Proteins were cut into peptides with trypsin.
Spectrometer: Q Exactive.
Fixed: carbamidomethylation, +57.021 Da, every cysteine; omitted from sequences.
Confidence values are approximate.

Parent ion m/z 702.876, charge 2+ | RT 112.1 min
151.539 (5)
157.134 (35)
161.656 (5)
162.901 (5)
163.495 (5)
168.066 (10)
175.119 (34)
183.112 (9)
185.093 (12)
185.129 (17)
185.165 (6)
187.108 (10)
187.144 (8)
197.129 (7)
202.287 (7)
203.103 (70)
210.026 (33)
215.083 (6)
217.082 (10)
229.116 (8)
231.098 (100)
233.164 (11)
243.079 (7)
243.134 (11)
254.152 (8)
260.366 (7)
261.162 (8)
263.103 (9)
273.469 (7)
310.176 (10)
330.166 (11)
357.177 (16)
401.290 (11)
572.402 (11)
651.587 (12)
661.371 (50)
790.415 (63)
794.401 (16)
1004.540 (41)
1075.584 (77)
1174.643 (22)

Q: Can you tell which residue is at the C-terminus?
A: The residue is arginine (R).

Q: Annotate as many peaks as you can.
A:
175.119 → y1 +R
401.290 → y3 +LL
661.371 → y5 +ME
790.415 → y6 +E
1004.540 → y8 +TI
1075.584 → y9 +A
1174.643 → y10 +V
231.098 → b2 +TE
330.166 → b3 +V
203.103 → a2
243.134 → internal-IE

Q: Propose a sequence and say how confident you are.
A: TEVATIEMELLR
Probability: 99%